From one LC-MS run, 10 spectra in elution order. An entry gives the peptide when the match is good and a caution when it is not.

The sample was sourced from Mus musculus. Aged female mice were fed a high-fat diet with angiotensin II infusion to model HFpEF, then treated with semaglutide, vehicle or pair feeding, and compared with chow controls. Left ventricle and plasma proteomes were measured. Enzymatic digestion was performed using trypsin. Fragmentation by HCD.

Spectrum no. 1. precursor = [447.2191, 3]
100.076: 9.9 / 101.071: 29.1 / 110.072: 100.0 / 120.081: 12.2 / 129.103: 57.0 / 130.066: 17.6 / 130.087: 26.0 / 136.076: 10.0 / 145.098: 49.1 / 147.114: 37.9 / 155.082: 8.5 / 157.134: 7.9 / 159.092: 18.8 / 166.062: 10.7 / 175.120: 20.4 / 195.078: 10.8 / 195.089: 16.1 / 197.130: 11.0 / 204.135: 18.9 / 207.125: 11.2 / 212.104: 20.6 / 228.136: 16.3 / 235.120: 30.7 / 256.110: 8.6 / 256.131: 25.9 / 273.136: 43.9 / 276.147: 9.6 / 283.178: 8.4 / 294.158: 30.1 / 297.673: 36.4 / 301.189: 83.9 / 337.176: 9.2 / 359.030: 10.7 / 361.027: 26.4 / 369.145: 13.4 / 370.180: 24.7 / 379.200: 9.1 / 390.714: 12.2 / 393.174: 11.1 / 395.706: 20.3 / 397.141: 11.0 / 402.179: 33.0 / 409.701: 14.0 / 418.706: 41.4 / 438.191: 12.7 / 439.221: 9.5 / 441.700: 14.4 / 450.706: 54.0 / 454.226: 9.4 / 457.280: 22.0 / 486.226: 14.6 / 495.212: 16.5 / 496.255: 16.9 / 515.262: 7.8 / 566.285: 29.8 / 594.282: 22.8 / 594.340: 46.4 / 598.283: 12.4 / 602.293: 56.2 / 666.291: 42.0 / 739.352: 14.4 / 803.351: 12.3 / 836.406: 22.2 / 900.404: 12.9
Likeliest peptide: [Delta:H(2)C(2)]-TQLAPHSEQM[Oxidation]R, probability 0.80 or something unlisted, probability 0.20
Assignments:
100.076,a1+
101.071,Q immonium
110.072,H immonium
175.120,y1+
228.136,a2+
256.131,b2+
370.180,y6-CH4SO++
393.174,y6-H2O++
402.179,y6++
418.706,y7-CH4SO++
441.700,y7-H2O++
450.706,y7++
454.226,y8-CH4SO++
486.226,y8++
515.262,y4-CH4SO+
598.283,y10-NH3++
602.293,y5-CH4SO+
666.291,y5+
739.352,y6-CH4SO+
803.351,y6+
836.406,y7-CH4SO+
900.404,y7+

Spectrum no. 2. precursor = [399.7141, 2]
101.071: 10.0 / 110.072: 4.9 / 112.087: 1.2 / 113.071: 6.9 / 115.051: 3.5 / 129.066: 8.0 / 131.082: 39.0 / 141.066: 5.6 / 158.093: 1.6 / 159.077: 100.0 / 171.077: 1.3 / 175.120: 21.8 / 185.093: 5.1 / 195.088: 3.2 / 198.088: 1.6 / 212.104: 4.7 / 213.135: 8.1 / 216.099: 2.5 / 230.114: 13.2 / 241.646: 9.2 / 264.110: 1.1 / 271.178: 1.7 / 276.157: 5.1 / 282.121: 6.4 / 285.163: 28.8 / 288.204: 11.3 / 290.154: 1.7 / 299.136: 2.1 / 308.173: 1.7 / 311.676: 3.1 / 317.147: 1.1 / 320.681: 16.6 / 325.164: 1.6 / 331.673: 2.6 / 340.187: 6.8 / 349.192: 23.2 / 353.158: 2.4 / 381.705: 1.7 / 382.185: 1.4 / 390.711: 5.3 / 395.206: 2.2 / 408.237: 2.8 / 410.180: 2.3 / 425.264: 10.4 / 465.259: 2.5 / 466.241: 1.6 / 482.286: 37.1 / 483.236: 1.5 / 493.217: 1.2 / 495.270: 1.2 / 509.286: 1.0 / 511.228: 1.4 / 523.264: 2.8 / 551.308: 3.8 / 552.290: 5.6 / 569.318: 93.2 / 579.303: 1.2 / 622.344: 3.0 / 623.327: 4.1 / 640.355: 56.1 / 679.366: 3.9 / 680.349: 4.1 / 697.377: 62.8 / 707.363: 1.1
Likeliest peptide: TGASGHLR, probability 0.99
Assignments:
101.071,internal GA-CO
110.072,H immonium
112.087,R-NH3 immonium
129.066,internal GA
131.082,a2+
141.066,b2-H2O+
158.093,y1-NH3+
159.077,b2+
175.120,y1+
195.088,internal GH
198.088,internal GAS-H2O
212.104,b3-H2O+
216.099,internal GAS
230.114,b3+
241.646,y4++
264.110,internal SGH-H2O
271.178,y2-NH3+
276.157,y5-H2O++
282.121,internal SGH
285.163,y5++
288.204,y2+
299.136,b4-H2O+
308.173,internal GHL
311.676,y6-H2O++
317.147,b4+
320.681,y6++
340.187,y7-H2O++
349.192,y7++
353.158,internal ASGH
390.711,precursor-H2O++
395.206,internal SGHL
408.237,y3-NH3+
425.264,y3+
465.259,y4-NH3+
482.286,y4+
483.236,a6+
493.217,b6-H2O+
511.228,b6+
551.308,y5-H2O+
552.290,y5-NH3+
569.318,y5+
622.344,y6-H2O+
623.327,y6-NH3+
640.355,y6+
679.366,y7-H2O+
680.349,y7-NH3+
697.377,y7+

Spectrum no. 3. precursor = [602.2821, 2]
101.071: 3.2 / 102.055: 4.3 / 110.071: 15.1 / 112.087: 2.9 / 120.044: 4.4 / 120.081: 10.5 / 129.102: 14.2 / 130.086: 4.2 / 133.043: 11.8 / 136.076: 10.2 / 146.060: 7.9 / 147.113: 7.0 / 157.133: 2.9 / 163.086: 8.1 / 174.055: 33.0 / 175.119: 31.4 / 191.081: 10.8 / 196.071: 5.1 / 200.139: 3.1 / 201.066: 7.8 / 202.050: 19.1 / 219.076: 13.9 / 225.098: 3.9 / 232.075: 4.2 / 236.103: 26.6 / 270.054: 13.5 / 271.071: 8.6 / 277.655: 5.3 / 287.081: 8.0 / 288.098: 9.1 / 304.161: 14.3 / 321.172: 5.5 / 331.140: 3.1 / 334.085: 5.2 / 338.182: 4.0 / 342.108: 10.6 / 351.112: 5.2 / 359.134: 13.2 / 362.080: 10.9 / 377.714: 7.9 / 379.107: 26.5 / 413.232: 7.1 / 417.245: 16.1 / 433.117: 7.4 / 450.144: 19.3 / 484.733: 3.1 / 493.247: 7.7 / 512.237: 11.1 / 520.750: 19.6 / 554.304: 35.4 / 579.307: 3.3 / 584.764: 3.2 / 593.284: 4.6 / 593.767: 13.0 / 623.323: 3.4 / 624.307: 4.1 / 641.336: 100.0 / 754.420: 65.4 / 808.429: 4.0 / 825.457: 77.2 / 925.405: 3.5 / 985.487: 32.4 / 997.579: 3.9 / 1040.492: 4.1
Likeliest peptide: W[Dioxidation]C[Carbamidomethyl]ALSHLER, probability 0.90
Assignments:
102.055,E immonium
110.071,H immonium
112.087,R-NH3 immonium
133.043,C(cam) immonium
175.119,y1+
191.081,a1+
225.098,internal SH
232.075,internal C[Carbamidomethyl]A
277.655,y4++
304.161,y2+
321.172,y5++
338.182,internal LSH
351.112,a2+
377.714,y6++
379.107,b2+
413.232,y7++
417.245,y3+
450.144,b3+
484.733,y8-NH3++
493.247,y8++
554.304,y4+
593.767,precursor-NH3++
623.323,y5-H2O+
624.307,y5-NH3+
641.336,y5+
754.420,y6+
808.429,y7-NH3+
825.457,y7+
985.487,y8+

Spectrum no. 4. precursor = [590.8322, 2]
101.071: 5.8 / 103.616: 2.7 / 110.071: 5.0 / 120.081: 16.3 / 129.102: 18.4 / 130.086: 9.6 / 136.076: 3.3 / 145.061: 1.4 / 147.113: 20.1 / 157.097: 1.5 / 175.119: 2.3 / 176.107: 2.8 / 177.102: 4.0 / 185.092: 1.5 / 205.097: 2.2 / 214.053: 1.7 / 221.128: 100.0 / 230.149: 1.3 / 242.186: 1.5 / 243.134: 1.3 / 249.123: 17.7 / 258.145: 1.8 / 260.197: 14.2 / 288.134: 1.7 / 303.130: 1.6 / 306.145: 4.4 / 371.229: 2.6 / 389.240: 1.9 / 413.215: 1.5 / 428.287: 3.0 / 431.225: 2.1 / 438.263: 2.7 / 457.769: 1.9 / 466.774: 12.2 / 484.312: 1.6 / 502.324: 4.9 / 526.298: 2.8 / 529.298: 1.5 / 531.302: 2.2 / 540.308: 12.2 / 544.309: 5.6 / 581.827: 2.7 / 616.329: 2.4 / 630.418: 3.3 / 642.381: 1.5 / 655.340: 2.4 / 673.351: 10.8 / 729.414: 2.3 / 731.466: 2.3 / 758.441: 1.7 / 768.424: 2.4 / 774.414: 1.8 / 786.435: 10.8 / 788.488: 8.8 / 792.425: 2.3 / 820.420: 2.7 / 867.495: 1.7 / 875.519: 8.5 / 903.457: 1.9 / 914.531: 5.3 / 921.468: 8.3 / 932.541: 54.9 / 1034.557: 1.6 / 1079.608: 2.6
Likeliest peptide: TFGSGTKLEIK, probability 0.99
Assignments:
120.081,F immonium
129.102,y1-H2O+
130.086,y1-NH3+
145.061,internal GS
147.113,y1+
177.102,internal FG-CO
205.097,internal FG
221.128,a2+
230.149,internal TK
242.186,y2-H2O+
243.134,internal LE
249.123,b2+
260.197,y2+
288.134,b3-H2O+
303.130,internal GSGT
306.145,b3+
371.229,y3-H2O+
389.240,y3+
438.263,y8++
457.769,y9-H2O++
466.774,y9++
484.312,y4-H2O+
502.324,y4+
531.302,y10-H2O++
540.308,y10++
581.827,precursor-H2O++
630.418,y5+
731.466,y6+
774.414,b8-H2O+
788.488,y7+
792.425,b8+
875.519,y8+
903.457,b9-H2O+
914.531,y9-H2O+
921.468,b9+
932.541,y9+
1034.557,b10+
1079.608,y10+

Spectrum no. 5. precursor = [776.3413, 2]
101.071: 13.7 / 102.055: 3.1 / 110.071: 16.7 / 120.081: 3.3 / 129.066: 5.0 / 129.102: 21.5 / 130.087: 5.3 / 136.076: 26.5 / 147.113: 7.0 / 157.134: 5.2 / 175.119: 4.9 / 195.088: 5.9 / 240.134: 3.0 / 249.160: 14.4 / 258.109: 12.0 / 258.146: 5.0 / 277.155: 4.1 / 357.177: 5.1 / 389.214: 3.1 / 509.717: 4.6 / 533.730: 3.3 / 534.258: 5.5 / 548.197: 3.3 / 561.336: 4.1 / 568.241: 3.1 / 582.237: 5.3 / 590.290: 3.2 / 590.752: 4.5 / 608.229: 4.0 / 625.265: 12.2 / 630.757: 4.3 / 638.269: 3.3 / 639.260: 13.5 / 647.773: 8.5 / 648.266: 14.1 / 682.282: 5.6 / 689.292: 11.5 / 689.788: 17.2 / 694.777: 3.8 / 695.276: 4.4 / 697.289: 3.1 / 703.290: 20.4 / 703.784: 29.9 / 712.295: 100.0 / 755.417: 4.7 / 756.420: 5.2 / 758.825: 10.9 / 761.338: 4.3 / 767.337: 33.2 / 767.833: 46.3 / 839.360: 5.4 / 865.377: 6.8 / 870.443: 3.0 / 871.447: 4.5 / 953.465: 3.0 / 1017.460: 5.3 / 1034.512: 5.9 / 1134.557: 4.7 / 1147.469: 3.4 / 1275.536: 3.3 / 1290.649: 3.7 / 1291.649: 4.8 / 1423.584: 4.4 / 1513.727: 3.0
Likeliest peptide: unknown

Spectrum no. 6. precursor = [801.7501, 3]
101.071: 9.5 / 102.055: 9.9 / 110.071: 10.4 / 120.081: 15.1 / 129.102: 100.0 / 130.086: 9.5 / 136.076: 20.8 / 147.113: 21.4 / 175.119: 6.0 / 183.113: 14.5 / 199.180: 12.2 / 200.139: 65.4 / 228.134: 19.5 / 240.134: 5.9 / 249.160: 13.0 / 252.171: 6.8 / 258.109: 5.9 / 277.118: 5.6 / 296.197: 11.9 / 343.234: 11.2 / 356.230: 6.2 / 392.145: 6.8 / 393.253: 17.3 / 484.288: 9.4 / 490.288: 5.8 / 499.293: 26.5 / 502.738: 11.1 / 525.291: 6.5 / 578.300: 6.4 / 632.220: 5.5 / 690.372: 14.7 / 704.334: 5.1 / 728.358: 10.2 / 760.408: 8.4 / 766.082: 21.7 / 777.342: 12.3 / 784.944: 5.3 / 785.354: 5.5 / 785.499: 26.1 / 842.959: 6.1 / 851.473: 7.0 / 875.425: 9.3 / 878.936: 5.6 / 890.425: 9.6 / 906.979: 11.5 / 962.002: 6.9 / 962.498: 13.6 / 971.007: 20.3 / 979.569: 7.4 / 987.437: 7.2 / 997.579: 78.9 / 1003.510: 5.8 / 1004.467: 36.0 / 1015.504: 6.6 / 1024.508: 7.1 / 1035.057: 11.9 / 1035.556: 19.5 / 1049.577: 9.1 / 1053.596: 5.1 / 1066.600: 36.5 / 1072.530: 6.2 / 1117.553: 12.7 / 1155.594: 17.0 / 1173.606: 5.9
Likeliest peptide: unidentified

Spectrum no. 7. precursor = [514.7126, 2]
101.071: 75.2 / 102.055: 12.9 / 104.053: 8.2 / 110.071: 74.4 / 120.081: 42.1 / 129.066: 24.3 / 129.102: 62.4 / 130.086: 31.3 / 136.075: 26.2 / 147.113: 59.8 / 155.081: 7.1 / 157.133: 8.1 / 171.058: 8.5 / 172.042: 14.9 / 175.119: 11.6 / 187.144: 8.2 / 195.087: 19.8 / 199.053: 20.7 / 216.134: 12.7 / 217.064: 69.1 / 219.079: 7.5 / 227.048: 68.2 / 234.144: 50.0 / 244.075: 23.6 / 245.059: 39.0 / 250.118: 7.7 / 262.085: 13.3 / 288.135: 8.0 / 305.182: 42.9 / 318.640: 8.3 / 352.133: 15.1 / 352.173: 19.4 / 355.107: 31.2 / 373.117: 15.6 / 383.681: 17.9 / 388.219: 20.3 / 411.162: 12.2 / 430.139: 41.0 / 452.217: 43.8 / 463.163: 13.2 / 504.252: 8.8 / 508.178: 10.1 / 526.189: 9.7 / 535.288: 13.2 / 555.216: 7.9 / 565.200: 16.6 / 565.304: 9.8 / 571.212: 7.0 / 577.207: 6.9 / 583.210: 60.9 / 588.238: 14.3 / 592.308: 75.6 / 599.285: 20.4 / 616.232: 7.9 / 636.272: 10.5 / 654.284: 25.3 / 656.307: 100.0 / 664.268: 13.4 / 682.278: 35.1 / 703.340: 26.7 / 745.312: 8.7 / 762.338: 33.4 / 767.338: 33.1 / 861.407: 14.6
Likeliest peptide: C[Pyro-carbamidomethyl]TQGFM[Oxidation]ASK, probability 0.75 or something unlisted, probability 0.25
Assignments:
101.071,Q immonium
104.053,M immonium
120.081,F immonium
129.102,y1-H2O+
130.086,y1-NH3+
147.113,y1+
216.134,y2-H2O+
217.064,a2+
219.079,internal M[Oxidation]A
227.048,b2-H2O+
234.144,y2+
245.059,b2+
305.182,y3+
352.133,internal GFM[Oxidation]
355.107,b3-H2O+
373.117,b3+
383.681,y7-H2O++
388.219,y4-CH4SO+
430.139,b4+
452.217,y4+
535.288,y5-CH4SO+
577.207,b5+
592.308,y6-CH4SO+
599.285,y5+
656.307,y6+
767.338,y7-NH3+

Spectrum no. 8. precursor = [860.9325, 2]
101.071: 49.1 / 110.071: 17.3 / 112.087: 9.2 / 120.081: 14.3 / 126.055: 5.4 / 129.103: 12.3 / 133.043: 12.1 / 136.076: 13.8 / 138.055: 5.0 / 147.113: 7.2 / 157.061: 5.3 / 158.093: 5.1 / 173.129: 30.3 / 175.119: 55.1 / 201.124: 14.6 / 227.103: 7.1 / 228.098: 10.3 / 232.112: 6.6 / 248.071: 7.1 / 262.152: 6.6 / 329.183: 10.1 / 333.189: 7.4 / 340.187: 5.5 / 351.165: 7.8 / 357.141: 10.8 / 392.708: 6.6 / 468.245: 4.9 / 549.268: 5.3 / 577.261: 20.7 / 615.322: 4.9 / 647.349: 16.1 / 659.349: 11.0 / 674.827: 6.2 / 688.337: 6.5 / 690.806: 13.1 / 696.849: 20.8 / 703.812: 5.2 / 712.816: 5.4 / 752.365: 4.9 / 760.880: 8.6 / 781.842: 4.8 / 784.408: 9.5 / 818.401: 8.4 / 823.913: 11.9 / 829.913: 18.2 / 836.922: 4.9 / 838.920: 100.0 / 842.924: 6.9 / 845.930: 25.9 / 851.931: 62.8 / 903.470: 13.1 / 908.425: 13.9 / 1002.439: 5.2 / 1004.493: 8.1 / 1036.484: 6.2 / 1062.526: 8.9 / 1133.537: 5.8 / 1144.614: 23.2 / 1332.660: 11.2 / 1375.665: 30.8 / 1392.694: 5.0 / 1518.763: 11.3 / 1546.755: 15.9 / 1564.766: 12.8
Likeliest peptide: SLQPEIQPFPQTASR + a sodium ion in place of a proton (+21.982 Da) (site open), probability 0.90
Assignments:
101.071,Q immonium
112.087,R-NH3 immonium
120.081,F immonium
158.093,y1-NH3+
173.129,a2+
175.119,y1+
201.124,b2+
262.152,y2+
329.183,b3+
333.189,y3+
549.268,a5+
577.261,b5+
659.349,y6+
688.337,y12-NH3++
696.849,y12++
752.365,y13-NH3++
760.880,y13++
818.401,b7+
851.931,precursor-H2O++
903.470,y8+
1062.526,b9+
1144.614,y10+
1375.665,y12-NH3+
1392.694,y12+
1518.763,a14+
1546.755,b14+

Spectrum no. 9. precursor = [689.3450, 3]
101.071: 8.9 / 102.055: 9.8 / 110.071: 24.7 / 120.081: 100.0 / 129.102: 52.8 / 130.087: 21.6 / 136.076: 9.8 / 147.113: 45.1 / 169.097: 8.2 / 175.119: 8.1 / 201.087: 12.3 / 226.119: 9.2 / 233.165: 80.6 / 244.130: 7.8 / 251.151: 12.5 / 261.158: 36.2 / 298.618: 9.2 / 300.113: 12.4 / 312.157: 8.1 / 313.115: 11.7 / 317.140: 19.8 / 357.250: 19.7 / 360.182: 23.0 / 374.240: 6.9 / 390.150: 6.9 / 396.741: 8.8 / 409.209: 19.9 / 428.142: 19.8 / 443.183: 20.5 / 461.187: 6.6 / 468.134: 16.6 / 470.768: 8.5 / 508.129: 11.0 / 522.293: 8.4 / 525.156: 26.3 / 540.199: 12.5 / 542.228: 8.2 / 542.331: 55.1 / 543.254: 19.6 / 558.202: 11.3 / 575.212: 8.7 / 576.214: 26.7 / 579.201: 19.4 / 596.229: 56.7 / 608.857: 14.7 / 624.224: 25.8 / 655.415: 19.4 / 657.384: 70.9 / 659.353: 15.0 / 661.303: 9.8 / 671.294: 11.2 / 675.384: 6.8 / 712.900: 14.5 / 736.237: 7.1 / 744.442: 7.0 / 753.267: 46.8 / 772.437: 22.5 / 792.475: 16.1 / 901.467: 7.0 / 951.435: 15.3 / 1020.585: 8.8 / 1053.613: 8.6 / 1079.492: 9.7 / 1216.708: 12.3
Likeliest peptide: C[Carbamidomethyl]RC[Trioxidation]GVEPPVDIHLPALNK, probability 0.90
Assignments:
102.055,E immonium
110.071,H immonium
129.102,y1-H2O+
130.087,y1-NH3+
147.113,y1+
169.097,internal PA
244.130,y2-NH3+
251.151,internal IH
261.158,y2+
300.113,b2-NH3+
312.157,internal PVD
317.140,b2+
374.240,y3+
396.741,y7++
409.209,internal PPVD
468.134,b3+
508.129,b4-NH3+
522.293,internal PPVDI
525.156,b4+
542.331,y5+
596.229,a5+
608.857,y11++
624.224,b5+
655.415,y6+
657.384,y12++
659.353,internal PPVDIH
675.384,internal PVDIHL
712.900,y13-H2O++
736.237,b6-NH3+
753.267,b6+
792.475,y7+
1020.585,y9+
1216.708,y11+

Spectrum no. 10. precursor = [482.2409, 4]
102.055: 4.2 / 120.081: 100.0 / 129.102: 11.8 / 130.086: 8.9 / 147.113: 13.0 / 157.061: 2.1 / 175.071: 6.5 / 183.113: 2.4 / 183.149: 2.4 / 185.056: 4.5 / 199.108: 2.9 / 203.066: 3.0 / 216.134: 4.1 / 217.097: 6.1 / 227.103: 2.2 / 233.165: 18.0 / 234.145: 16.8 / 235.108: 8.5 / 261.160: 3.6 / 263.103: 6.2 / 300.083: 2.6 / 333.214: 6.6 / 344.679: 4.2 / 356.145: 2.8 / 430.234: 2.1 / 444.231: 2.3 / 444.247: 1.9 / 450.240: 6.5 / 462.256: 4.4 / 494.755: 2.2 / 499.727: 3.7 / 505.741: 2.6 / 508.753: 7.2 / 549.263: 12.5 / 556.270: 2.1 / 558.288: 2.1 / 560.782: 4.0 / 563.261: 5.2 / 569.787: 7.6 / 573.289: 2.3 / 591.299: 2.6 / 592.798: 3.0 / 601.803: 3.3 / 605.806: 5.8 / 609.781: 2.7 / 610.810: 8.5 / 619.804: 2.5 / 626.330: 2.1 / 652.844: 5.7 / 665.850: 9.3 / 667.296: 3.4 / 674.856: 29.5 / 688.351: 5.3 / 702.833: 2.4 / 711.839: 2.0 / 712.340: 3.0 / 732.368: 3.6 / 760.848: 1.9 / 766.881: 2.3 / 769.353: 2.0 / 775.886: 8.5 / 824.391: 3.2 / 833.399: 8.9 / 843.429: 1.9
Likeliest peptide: none found